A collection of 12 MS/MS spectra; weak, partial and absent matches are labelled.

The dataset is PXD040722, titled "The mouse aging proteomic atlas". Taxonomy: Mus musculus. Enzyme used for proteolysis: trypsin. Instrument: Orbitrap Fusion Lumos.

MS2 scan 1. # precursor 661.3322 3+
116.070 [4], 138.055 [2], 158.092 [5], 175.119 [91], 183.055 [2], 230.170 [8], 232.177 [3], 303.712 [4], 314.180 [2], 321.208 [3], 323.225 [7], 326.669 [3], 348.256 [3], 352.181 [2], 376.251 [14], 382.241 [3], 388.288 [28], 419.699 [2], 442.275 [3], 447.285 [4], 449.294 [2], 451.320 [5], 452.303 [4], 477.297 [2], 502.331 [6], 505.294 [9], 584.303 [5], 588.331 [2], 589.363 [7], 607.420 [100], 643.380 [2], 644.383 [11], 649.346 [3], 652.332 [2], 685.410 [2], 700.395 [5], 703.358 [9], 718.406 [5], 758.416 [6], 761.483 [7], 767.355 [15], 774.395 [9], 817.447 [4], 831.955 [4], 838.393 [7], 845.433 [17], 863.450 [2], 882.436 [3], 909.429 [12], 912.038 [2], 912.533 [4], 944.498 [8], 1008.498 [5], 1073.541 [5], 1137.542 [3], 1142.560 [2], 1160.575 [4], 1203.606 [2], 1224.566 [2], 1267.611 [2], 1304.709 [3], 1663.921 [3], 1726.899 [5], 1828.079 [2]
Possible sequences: {"[+304.2071]-AEM[+15.9949]DAAVESC[+47.9847]K[+304.2071]R": 0.40}
Fragment matches: 607.420 [y2] | 175.119 [y1] | 845.433 [b6-CH4SO] | 767.355 [b4] | 376.251 [b1] | 909.429 [b6] | 703.358 [b4-CH4SO] | 505.294 [b2] | 774.395 [b5-CH4SO] | 944.498 [b7-CH4SO] | 838.393 [b5] | 758.416 [y3] | 158.092 [y1-NH3] | 1008.498 [b7] | 584.303 [internal C[+47.9847]K[+304.2071]] | 1073.541 [b8-CH4SO] | 1160.575 [b9-CH4SO] | 1137.542 [b8] | 348.256 [a1] | 1224.566 [b9] | 477.297 [a2] | 588.331 [b3-CH4SO] | 652.332 [b3]

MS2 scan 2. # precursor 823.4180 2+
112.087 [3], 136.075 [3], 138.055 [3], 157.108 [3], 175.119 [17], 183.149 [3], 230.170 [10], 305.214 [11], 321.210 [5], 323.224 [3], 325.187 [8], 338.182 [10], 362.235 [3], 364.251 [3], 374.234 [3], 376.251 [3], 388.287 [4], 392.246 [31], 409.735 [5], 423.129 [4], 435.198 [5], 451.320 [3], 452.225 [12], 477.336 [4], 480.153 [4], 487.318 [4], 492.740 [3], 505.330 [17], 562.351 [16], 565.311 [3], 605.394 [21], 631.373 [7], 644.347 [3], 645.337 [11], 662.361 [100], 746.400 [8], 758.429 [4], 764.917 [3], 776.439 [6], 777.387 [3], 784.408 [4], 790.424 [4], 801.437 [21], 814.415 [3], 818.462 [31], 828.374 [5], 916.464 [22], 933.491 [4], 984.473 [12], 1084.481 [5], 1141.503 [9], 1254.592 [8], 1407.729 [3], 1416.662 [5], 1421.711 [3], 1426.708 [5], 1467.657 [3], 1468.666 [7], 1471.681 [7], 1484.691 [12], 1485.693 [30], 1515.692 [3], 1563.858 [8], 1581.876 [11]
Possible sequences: {"[+304.2071]-SIGC[+47.9847]DRPINYR": 0.40}
Fragment matches: 662.361 [y5] | 392.246 [b1] | 818.462 [y6] | 916.464 [y7-NH3] | 801.437 [y6-NH3] | 505.330 [b2] | 175.119 [y1] | 562.351 [b3] | 984.473 [b6] | 452.225 [y3] | 645.337 [y5-NH3] | 305.214 [tag ion] | 338.182 [y2] | 1141.503 [y9] | 325.187 [internal PIN] | 1254.592 [y10] | 435.198 [y3-NH3] | 409.735 [y6²⁺] | 828.374 [b5] | 1084.481 [y8] | 933.491 [y7] | 423.129 [internal C[+47.9847]DR] | 480.153 [internal GC[+47.9847]DR] | 477.336 [a2] | 487.318 [b2-H2O] | 364.251 [a1] | 492.740 [b6²⁺] | 565.311 [y4] | 814.415 [precursor-H2O²⁺] | 157.108 [y1-H2O] | 112.087 [imm. R-NH3] | 136.075 [imm. Y]

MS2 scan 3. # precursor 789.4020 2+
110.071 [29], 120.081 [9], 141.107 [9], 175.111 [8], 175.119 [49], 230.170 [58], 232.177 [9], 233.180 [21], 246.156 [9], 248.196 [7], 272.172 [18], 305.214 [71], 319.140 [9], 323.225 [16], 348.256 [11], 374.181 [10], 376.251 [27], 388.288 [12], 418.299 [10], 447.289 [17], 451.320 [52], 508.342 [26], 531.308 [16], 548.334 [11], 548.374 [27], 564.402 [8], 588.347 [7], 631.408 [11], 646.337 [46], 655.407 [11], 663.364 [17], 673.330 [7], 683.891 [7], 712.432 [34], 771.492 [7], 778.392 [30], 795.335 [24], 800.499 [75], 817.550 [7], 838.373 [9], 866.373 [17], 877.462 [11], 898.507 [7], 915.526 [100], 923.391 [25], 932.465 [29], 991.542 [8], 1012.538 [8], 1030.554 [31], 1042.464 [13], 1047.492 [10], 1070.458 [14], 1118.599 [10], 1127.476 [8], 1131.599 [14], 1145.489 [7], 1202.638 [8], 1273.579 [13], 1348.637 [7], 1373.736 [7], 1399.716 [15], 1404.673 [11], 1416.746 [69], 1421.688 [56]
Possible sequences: {"[+304.2071]-PEDC[+45.9877]AGFGK[+304.2071]": 0.90}
Fragment matches: 305.214 [tag ion] | 451.320 [y1] | 646.337 [b3] | 712.432 [y4] | 932.465 [y6] | 508.342 [y2] | 923.391 [b6] | 795.335 [b4] | 866.373 [b5] | 531.308 [b2] | 1070.458 [b7] | 1042.464 [a7] | 655.407 [y3] | 1047.492 [y7] | 120.081 [imm. F] | 838.373 [a5] | 1127.476 [b8]

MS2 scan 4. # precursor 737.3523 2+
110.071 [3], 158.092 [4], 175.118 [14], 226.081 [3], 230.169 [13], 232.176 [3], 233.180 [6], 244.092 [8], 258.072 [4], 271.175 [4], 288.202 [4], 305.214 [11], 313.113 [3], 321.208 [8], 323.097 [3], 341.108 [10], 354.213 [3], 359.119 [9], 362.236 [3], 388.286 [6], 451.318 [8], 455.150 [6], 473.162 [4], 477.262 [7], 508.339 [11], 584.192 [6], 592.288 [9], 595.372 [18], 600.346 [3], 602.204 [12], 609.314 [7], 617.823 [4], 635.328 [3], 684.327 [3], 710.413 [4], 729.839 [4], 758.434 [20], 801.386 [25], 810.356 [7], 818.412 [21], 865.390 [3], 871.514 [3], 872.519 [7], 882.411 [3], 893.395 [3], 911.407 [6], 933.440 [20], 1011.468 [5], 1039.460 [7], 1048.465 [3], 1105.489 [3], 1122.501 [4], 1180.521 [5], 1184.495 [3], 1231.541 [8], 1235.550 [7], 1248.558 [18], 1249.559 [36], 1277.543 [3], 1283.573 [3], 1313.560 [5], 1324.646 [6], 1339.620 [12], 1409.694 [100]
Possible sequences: {"(tmtpro)-GDDW(diox)TQM(ox)LR": 0.40}
Fragment matches: 818.412 [y6-CH4SO] | 933.440 [y7-CH4SO] | 175.118 [y1] | 305.214 [tag ion] | 592.288 [b3] | 1039.460 [b6] | 810.356 [b4] | 477.262 [b2] | 911.407 [b5] | 1011.468 [a6] | 271.175 [y2-NH3] | 1122.501 [b7-CH4SO] | 158.092 [y1-NH3] | 288.202 [y2] | 600.346 [y5-CH4SO] | 882.411 [y6] | 1048.465 [y8-CH4SO] | 865.390 [y6-NH3] | 362.236 [b1] | 893.395 [b5-H2O]

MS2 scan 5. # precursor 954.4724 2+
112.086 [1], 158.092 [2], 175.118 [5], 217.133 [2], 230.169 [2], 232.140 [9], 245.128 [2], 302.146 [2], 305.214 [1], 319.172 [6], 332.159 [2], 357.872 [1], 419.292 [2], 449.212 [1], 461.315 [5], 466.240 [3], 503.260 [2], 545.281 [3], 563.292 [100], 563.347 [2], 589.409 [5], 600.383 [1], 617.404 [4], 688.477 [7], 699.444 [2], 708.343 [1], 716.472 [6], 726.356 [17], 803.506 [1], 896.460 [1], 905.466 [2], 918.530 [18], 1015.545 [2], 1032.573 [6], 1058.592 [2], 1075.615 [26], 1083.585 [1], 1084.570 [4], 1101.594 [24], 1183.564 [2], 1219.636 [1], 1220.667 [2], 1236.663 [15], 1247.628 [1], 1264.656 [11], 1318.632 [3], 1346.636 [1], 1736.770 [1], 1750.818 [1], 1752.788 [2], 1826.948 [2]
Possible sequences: {"[+304.2071]-RGVVSDNC[+45.9877]YPFSGR picked at isotope +1": 0.90}
Fragment matches: 563.292 [y5] | 918.530 [b6] | 726.356 [y6] | 232.140 [y2] | 688.477 [a4] | 716.472 [b4] | 1032.573 [b7] | 319.172 [y3] | 589.409 [a3] | 175.118 [y1] | 461.315 [b1] | 617.404 [b3] | 466.240 [y4] | 545.281 [y5-H2O] | 1015.545 [b7-NH3] | 217.133 [internal PF-CO] | 699.444 [b4-NH3] | 332.159 [internal PFS] | 302.146 [y3-NH3] | 245.128 [internal PF] | 158.092 [y1-NH3] | 305.214 [tag ion] | 803.506 [b5] | 449.212 [y4-NH3] | 708.343 [y6-H2O] | 600.383 [b3-NH3] | 112.086 [imm. R-NH3]

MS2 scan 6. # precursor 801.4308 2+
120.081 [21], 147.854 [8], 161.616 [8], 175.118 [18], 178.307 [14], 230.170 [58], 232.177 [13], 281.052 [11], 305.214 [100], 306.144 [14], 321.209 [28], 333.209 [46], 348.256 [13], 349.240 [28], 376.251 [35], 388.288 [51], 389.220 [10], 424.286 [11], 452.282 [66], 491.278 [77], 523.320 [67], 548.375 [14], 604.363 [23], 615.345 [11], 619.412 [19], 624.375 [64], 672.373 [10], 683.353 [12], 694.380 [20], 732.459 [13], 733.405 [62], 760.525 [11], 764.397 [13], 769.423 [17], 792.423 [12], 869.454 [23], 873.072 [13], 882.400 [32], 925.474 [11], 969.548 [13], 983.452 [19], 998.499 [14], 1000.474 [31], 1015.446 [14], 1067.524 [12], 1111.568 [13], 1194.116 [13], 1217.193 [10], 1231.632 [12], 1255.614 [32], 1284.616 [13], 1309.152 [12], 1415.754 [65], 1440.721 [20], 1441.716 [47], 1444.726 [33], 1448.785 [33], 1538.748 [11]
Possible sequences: {"[+304.2071]-ADLEC[+45.9877]TK[+304.2071]PA": 0.90}
Fragment matches: 305.214 [tag ion] | 491.278 [b2] | 1415.754 [b7] | 733.405 [b4] | 376.251 [b1] | 882.400 [b5] | 604.363 [b3] | 869.454 [y5] | 619.412 [y3] | 983.452 [b6] | 998.499 [y6] | 348.256 [a1] | 683.353 [internal C[+45.9877]TK[+304.2071]] | 792.423 [precursor-H2O²⁺]

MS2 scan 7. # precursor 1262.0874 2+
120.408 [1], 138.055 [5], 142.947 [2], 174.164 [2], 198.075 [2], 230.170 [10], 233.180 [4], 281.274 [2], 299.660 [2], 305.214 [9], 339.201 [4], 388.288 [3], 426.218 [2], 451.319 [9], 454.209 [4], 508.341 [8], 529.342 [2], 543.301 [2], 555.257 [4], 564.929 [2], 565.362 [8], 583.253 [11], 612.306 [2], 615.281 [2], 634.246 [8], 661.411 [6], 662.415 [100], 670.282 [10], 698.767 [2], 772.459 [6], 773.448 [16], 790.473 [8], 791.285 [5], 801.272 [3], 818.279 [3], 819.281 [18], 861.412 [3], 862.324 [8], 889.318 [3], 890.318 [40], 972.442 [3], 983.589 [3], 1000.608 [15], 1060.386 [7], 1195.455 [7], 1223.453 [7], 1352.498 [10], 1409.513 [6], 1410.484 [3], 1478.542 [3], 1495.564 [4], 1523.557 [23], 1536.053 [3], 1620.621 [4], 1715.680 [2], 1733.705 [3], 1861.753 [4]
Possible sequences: {"[+304.2071]-C[+45.9877]ESC[+45.9877]AP[+15.9949]GYEGNPIQPGGK[+304.2071]": 0.40}
Fragment matches: 662.415 [y4] | 890.318 [b5] | 1523.557 [b11] | 819.281 [b4] | 773.448 [y5-NH3] | 1000.608 [y7] | 583.253 [b2] | 670.282 [b3] | 1352.498 [b9] | 305.214 [tag ion] | 451.319 [y1] | 790.473 [y5] | 862.324 [a5] | 565.362 [y3] | 508.341 [y2] | 634.246 [internal P[+15.9949]GYEGN] | 1060.386 [b7] | 1223.453 [b8] | 1195.455 [a8] | 1409.513 [b10] | 791.285 [a4] | 339.201 [internal PIQ] | 454.209 [b1] | 555.257 [a2] | 1620.621 [b12] | 1861.753 [b14] | 1495.564 [a11] | 1733.705 [b13] | 983.589 [y7-NH3] | 801.272 [b4-H2O] | 426.218 [a1] | 1715.680 [b13-H2O]

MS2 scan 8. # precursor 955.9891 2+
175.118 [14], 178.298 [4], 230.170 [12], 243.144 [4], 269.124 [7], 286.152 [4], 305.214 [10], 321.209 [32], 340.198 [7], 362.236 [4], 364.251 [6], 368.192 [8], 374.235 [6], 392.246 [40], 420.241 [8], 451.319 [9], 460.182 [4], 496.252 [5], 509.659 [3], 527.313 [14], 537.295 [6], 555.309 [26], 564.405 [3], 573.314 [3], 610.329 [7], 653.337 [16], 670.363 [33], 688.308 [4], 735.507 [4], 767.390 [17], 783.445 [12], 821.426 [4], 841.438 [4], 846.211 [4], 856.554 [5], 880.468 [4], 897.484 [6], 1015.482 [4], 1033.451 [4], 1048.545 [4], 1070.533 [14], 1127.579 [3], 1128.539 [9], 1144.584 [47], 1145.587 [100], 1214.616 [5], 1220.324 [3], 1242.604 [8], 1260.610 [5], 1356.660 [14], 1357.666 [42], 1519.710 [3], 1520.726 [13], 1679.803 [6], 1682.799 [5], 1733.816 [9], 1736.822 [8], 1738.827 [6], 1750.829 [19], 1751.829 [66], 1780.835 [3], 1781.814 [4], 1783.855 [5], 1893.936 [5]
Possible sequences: {"(tmtpro)-SYPDGW(kyn)NLPGGGVQR": 0.90}
Fragment matches: 1144.584 [y11] | 392.246 [b1] | 670.363 [y7] | 555.309 [b2] | 767.390 [b4] | 653.337 [y7-NH3] | 1356.660 [y13] | 1070.533 [y10-NH3] | 175.118 [y1] | 527.313 [a2] | 783.445 [y8] | 305.214 [tag ion] | 1128.539 [b7] | 368.192 [internal PGGGV] | 269.124 [internal PGGG] | 897.484 [y9] | 537.295 [b2-H2O] | 364.251 [a1] | 496.252 [internal PGGGVQ] | 286.152 [y2-NH3] | 460.182 [internal PDGW(kyn)] | 880.468 [y9-NH3] | 573.314 [y6] | 1519.710 [y14]

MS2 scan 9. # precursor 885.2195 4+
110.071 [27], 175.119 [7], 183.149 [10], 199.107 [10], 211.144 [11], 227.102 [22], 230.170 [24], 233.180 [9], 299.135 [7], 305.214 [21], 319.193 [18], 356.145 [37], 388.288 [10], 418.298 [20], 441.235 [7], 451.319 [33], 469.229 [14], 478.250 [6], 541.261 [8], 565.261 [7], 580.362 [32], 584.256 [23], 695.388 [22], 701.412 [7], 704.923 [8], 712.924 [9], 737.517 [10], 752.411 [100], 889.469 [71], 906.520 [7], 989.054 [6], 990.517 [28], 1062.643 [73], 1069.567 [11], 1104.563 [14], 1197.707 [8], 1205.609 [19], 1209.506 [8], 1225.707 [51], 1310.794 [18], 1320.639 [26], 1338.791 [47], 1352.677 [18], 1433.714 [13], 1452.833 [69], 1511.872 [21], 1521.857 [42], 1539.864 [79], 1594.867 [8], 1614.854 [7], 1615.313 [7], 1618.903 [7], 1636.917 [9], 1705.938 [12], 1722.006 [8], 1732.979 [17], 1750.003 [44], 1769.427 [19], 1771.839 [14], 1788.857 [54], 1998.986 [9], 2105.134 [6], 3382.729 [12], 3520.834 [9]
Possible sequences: {"(tmtpro)-K(tmtpro)LD(-h2o)DYLNSPLPEEIDTNTHGDEK(tmtpro)": 0.45, "(tmtpro)-K(tmtpro)LDD(-h2o)YLNSPLPEEIDTNTHGDEK(tmtpro)": 0.45}
The doubt is over which residue is modified.
Fragment matches for the first candidate: 752.411 [y4] | 1539.864 [b8] | 1062.643 [b4] | 889.469 [y5] | 1452.833 [b7] | 1788.857 [y13] | 1225.707 [b5] | 1338.791 [b6] | 1750.003 [b10] | 1521.857 [b8-H2O] | 356.145 [internal PEE] | 451.319 [y1] | 580.362 [y2] | 990.517 [y6] | 110.071 [imm. H] | 1320.639 [y9] | 584.256 [internal PEEID] | 695.388 [y3] | 227.102 [internal PE] | 1511.872 [a8] | 305.214 [tag ion] | 1205.609 [y8] | 1769.427 [precursor²⁺] | 1310.794 [a6] | 1732.979 [b10-NH3] | 469.229 [internal LPEE] | 1104.563 [y7] | 1771.839 [y13-NH3] | 1433.714 [y10] | 211.144 [internal PL] | 199.107 [internal PE-CO] | 737.517 [b1] | 183.149 [internal PL-CO] | 1998.986 [y15] | 1636.917 [b9] | 1197.707 [a5] | 1722.006 [a10] | 1618.903 [b9-H2O] | 299.135 [internal NSP] | 2105.134 [b13]

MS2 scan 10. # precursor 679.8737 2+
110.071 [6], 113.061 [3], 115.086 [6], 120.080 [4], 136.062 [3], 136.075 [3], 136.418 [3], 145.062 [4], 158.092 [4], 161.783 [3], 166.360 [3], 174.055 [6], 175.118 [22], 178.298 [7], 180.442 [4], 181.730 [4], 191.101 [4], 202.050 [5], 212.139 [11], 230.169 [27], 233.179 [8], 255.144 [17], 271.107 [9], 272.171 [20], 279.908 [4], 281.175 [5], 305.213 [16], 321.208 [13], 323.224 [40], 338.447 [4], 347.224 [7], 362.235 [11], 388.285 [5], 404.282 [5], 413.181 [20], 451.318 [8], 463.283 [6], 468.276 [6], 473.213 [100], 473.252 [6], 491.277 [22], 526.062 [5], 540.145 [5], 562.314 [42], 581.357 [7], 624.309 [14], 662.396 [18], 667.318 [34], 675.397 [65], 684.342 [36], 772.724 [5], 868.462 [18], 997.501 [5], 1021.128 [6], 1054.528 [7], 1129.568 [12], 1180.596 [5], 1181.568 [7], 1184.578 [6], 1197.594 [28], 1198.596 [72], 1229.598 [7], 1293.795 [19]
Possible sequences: {"(tmtpro)-GEALPPW(diox)PR": 0.90}
Fragment matches: 473.213 [y3-NH3] | 675.397 [b4] | 562.314 [b3] | 684.342 [y5] | 667.318 [y5-NH3] | 175.118 [y1] | 491.277 [b2] | 413.181 [internal PPW(diox)] | 272.171 [y2] | 868.462 [y7] | 255.144 [y2-NH3] | 305.213 [tag ion] | 362.235 [b1] | 463.283 [a2] | 997.501 [y8] | 158.092 [y1-NH3]

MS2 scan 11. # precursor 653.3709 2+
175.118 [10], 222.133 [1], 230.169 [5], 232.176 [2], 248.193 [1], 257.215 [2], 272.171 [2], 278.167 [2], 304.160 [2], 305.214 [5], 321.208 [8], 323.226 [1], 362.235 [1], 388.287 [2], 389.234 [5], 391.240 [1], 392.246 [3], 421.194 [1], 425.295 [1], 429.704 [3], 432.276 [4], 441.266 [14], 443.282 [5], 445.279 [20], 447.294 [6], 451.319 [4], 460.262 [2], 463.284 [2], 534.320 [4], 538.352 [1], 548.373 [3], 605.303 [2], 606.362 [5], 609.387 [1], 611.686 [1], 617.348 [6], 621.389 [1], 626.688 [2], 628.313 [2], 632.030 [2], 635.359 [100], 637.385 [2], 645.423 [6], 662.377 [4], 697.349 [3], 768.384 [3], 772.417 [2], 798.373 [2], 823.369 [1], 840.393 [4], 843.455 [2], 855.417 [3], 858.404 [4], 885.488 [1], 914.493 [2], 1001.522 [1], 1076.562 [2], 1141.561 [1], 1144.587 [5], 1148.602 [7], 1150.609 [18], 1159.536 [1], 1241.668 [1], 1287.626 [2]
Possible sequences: {"(tmtpro)-SAAM(diox)ASK(tmtpro)": 0.75}
Fragment matches: 305.214 [tag ion] | 451.319 [y1] | 534.320 [b3] | 392.246 [b1] | 768.384 [b5] | 855.417 [b6] | 697.349 [b4] | 843.455 [y5] | 463.284 [b2] | 914.493 [y6] | 772.417 [y4] | 609.387 [y3] | 538.352 [y2]

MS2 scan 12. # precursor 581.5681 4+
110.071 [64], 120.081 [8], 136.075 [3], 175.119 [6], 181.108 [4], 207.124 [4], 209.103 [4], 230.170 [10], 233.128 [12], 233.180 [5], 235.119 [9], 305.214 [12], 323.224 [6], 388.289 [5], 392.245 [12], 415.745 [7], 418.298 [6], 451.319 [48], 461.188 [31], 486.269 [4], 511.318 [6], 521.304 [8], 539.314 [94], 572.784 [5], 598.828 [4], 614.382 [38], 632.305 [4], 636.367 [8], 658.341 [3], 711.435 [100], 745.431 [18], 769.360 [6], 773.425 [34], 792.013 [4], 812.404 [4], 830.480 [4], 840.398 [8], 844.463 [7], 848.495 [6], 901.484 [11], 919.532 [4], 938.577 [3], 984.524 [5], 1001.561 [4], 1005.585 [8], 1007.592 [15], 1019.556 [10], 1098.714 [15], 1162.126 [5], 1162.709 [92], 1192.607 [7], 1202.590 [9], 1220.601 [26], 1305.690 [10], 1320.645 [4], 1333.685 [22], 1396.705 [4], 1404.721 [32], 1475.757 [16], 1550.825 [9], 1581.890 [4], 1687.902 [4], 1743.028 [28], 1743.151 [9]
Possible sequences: {"(tmtpro)-SFPHAGTW(diox)LAAHPYK(tmtpro)": 0.90}
Fragment matches: 711.435 [y3] | 539.314 [b2] | 110.071 [imm. H] | 451.319 [y1] | 614.382 [y2] | 773.425 [b4] | 1404.721 [b10] | 1220.601 [b8] | 1333.685 [b9] | 745.431 [a4] | 1475.757 [b11] | 392.245 [b1] | 305.214 [tag ion] | 901.484 [b6] | 1305.690 [a9] | 1202.590 [b8-H2O] | 1550.825 [y11] | 235.119 [internal PH] | 636.367 [b3] | 521.304 [b2-H2O] | 120.081 [imm. F] | 1192.607 [a8] | 844.463 [b5] | 511.318 [a2] | 848.495 [y4] | 1162.126 [precursor²⁺] | 984.524 [b7-H2O] | 830.480 [y4-H2O] | 209.103 [internal HA] | 181.108 [internal HA-CO] | 207.124 [internal PH-CO] | 919.532 [y5] | 658.341 [b9-H2O²⁺] | 136.075 [imm. Y]